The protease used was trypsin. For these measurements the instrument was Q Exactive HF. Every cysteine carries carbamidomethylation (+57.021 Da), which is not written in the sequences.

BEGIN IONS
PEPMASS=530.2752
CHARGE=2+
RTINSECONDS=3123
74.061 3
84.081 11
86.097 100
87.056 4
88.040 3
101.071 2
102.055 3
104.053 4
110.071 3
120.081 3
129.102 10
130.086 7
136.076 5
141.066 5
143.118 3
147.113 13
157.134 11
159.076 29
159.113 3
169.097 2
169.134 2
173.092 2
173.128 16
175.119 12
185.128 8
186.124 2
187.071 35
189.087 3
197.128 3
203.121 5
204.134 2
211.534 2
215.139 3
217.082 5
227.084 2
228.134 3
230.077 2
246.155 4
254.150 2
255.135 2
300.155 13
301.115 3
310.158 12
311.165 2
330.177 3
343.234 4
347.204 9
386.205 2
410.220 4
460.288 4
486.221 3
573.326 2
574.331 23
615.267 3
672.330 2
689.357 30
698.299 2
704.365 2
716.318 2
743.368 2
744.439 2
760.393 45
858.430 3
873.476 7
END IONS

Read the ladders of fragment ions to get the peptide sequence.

The precursor at m/z 530.2752, charge 2+, has a neutral mass of 1058.536 Da.

We read the y series from the C-terminus, starting from water plus a proton (19.018):
y1 175.119: +156.101 = R
y2 246.155: +71.036 = A
y3 347.204: +101.049 = T
y4 460.288: +113.084 = L/I
y5 574.331: +114.043 = N
y6 689.357: +115.026 = D
y7 760.393: +71.036 = A
y8 873.476: +113.083 = L/I
Intact peptide (MH+) less the final y ion: 186.07 = a gap, perhaps W, or A + D, or E + G

b series read N-terminus first; origin at a proton (1.007):
b? 187.071: +186.064 = a gap, perhaps W, or A + D, or E + G
b? 300.155: +113.084 = L/I
b? 486.221: +186.066 = a gap, perhaps W, or A + D, or E + G

Combined: [gap 186.064]LADNLTAR. These steps give only the mass of each gap. Any L could be I.

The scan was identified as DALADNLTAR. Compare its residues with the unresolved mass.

186.064: DA, 186.064 by calculation
The whole peptide comes to 1058.536 Da, against 1058.536 measured.

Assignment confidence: 99%
Labelled peaks: 175.12 [y1], 246.16 [y2], 347.20 [y3], 460.29 [y4], 574.33 [y5], 689.36 [y6], 760.39 [y7], 873.48 [y8], 187.07 [b2], 300.16 [b3], 486.22 [b5], 330.18 [y3-NH3], 672.33 [y6-NH3], 743.37 [y7-NH3], 88.04 [a1], 159.08 [a2], 157.13 [int. AL-CO], 173.09 [int. TA], 185.13 [int. AL], 197.13 [int. LT-H2O], 215.14 [int. LT], 228.13 [int. NL], 230.08 [int. DN], 301.12 [int. ADN], 74.06 [T immonium], 86.10 [L/I immonium], 87.06 [N immonium]